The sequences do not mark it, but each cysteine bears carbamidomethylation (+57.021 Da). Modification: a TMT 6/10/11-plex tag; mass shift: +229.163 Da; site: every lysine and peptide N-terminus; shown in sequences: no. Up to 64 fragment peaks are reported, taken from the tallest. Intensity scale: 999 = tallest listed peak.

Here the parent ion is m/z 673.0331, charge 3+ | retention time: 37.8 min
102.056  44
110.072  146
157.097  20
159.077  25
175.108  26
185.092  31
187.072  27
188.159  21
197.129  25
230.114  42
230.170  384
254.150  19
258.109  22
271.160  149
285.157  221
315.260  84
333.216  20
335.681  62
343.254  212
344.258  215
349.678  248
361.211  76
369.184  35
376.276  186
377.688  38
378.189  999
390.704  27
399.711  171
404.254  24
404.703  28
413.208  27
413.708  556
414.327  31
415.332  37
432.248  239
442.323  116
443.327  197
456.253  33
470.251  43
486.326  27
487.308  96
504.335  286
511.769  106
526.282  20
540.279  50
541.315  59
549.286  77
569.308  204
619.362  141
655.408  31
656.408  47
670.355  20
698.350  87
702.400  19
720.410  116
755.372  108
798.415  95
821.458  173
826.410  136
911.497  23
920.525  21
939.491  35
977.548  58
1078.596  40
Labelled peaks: 376.276 -> y1, 504.335 -> y2, 619.362 -> y3, 720.410 -> y4, 821.458 -> y5, 920.525 -> y6, 977.548 -> y7, 1078.596 -> y8, 361.211 -> b1, 432.248 -> b2, 569.308 -> b3, 285.157 -> b3++, 698.350 -> b4, 349.678 -> b4++, 755.372 -> b5, 378.189 -> b5++, 826.410 -> b6, 413.708 -> b6++, 939.491 -> b7, 470.251 -> b7++, 549.286 -> b9++, 486.326 -> y2-H2O, 487.308 -> y2-NH3, 702.400 -> y4-H2O, 369.184 -> b5-H2O++, 404.703 -> b6-H2O++, 511.769 -> b8-H2O++, 540.279 -> b9-H2O++, 333.216 -> a1, 404.254 -> a2, 541.315 -> a3, 670.355 -> a4, 798.415 -> a6, 911.497 -> a7, 157.097 -> internal GV, 159.077 -> internal TG, 187.072 -> internal EG, 258.109 -> internal EGA, 102.056 -> imm E, 110.072 -> imm H, 230.170 -> intact tag
Candidate peptides:
1. MAHEGALTGVTTDQK | firm, 99%
Calculated monoisotopic mass: 2016.0716 Da
Error: +2.9 ppm
Share of listed intensity explained: 76%
Backbone bonds with an ion: 14 of 14
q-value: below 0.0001
Protein match: Titin (Ttn, A2ASS6)
Taxon: Mus musculus
Order taken from the database: none

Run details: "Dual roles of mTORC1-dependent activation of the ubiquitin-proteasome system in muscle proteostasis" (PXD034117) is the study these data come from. The sample derives from Mus musculus. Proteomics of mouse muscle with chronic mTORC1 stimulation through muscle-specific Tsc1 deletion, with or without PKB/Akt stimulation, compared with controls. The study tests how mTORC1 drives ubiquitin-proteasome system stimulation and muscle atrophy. Experimental condition: material: skeletal muscle. Digested with trypsin. Acquisition instrument: Q Exactive HF.